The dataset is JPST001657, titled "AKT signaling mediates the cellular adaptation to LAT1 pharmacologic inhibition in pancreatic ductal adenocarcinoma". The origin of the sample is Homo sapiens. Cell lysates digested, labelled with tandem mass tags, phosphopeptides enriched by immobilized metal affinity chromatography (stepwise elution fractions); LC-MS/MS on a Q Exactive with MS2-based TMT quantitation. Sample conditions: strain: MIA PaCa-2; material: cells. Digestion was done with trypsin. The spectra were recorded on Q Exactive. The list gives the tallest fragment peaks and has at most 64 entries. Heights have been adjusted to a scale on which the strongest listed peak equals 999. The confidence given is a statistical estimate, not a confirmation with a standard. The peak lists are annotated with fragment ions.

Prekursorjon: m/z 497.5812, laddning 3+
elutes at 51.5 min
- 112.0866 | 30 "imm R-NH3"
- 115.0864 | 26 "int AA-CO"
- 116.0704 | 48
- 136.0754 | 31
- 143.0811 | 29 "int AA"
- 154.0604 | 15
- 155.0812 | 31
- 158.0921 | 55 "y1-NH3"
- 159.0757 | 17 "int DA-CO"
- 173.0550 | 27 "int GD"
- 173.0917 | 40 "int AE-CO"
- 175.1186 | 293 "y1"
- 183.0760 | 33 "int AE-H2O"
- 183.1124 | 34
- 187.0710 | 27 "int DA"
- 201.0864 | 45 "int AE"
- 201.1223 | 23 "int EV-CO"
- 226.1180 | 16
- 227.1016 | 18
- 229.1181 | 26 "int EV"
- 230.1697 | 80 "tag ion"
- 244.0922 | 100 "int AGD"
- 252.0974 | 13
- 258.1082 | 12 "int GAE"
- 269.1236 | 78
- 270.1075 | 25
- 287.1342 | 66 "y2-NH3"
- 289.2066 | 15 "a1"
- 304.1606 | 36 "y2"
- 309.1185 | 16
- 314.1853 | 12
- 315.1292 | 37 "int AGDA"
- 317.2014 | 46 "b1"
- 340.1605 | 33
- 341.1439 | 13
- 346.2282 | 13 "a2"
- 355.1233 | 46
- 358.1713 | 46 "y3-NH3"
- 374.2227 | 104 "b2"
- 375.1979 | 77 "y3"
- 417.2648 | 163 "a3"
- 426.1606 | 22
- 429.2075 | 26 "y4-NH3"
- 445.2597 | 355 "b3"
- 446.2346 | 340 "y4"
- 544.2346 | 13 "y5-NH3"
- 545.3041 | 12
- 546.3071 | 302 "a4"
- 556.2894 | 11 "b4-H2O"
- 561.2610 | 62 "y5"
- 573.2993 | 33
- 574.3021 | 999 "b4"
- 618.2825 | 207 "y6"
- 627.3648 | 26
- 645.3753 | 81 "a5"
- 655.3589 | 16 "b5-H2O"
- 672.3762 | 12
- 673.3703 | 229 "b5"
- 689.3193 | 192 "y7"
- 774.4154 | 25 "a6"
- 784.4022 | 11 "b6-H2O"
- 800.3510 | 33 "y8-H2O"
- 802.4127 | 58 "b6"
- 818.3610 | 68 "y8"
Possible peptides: {"[+229.1629]-SGAEVEAGDAAER": "99%"}
PTMs: a TMT 6/10/11-plex tag on the N-terminus | Chemical formula: C57[13C]4H100N17[15N]O25 | Explained intensity: 89% | Cleavages seen: 12 of 12 | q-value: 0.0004 | From protein: Ribonucleoprotein PTB-binding 1 (RAVER1, Q8IY67) | Position in protein: 17-29 | Species: Homo sapiens | Precursor neutral mass: 1489.722 Da | Order not shown by the fragments: none